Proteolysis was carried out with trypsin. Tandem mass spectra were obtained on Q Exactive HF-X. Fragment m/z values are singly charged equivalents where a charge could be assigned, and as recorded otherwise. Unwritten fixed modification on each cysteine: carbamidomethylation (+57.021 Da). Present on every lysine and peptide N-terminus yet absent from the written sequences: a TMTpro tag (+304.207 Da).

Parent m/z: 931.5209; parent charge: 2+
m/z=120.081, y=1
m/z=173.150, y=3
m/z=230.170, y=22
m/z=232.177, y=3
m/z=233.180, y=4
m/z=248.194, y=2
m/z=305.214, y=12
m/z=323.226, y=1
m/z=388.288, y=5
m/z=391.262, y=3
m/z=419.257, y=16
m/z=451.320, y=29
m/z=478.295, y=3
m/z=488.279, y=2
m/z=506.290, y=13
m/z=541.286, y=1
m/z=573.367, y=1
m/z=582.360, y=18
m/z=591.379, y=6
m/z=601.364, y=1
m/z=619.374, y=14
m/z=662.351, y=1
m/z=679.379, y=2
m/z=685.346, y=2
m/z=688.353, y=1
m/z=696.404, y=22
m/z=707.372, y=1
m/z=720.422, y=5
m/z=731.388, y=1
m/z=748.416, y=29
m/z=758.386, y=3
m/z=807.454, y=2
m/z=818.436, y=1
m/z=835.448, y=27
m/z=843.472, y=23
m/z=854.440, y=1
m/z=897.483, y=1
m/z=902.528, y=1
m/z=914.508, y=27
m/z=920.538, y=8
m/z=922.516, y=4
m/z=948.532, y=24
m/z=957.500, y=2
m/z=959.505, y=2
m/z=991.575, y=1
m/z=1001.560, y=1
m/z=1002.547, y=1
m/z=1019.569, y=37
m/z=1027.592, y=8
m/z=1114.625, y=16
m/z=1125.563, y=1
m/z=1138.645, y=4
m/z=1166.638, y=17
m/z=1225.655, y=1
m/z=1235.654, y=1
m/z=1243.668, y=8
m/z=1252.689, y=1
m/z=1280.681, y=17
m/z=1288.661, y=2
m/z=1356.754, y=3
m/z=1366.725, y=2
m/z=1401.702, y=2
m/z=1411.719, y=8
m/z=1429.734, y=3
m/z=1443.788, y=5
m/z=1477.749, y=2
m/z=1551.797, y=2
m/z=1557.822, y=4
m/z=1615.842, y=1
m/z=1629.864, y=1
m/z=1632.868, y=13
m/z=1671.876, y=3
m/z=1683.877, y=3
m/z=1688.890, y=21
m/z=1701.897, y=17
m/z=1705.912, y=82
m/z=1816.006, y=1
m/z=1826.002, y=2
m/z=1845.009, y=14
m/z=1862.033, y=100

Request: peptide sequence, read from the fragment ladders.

Precursor record: m/z 931.5209 | charge 2+ | neutral mass 1861.027 Da.

y ladder, starting at 19.018 for water plus a proton, read from the C-terminus:
y1 451.320: +432.302 = K(+304.21)
y2 582.360: +131.040 = M
y3 696.404: +114.044 = N
y4 843.472: +147.068 = F
y5 914.508: +71.036 = A
y6 1027.592: +113.084 = L/I
y7 1114.625: +87.033 = S
y8 1243.668: +129.043 = E
y9 1356.754: +113.086 = L/I
y10 1443.788: +87.034 = S
Step from the final y ion to the whole peptide (MH+): 418.25 = N with the terminal +304.21

With a proton (1.007) as the starting point, the b ladder from the N-terminus reads:
b1 419.257: +418.250 = N with the terminal +304.21
b2 506.290: +87.033 = S
b3 619.374: +113.084 = L/I
b4 748.416: +129.042 = E
b5 835.448: +87.032 = S
b6 948.532: +113.084 = L/I
b7 1019.569: +71.037 = A
b8 1166.638: +147.069 = F
b9 1280.681: +114.043 = N
b10 1411.719: +131.038 = M
Subtracting water and the last b ion from MH+: 432.30 = K(+304.21)

Answer: the peptide is NSLESLAFNMK, with calculated mass 1861.026 Da. Note that the steps do not separate L from I.

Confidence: 0.99
Ion assignments: 451.32 is y1 +K; 582.36 is y2 +M; 696.40 is y3 +N; 843.47 is y4 +F; 914.51 is y5 +A; 1027.59 is y6 +L; 1114.63 is y7 +S; 1243.67 is y8 +E; 1356.75 is y9 +L; 1443.79 is y10 +S; 419.26 is b1 +N; 506.29 is b2 +S; 619.37 is b3 +L; 748.42 is b4 +E; 835.45 is b5 +S; 948.53 is b6 +L; 1019.57 is b7 +A; 1166.64 is b8 +F; 1280.68 is b9 +N; 1411.72 is b10 +M; 679.38 is y3-NH3; 897.48 is y5-NH3; 1225.66 is y8-H2O; 488.28 is b2-H2O; 601.36 is b3-H2O; 731.39 is b4-NH3; 1001.56 is b7-H2O; 1002.55 is b7-NH3; 391.26 is a1; 478.30 is a2; 591.38 is a3; 720.42 is a4; 807.45 is a5; 920.54 is a6; 991.58 is a7; 1138.65 is a8; 1252.69 is a9; 922.52 is parent-H2O(2+); 1862.03 is parent; 120.08 is immonium F; 305.21 is intact tag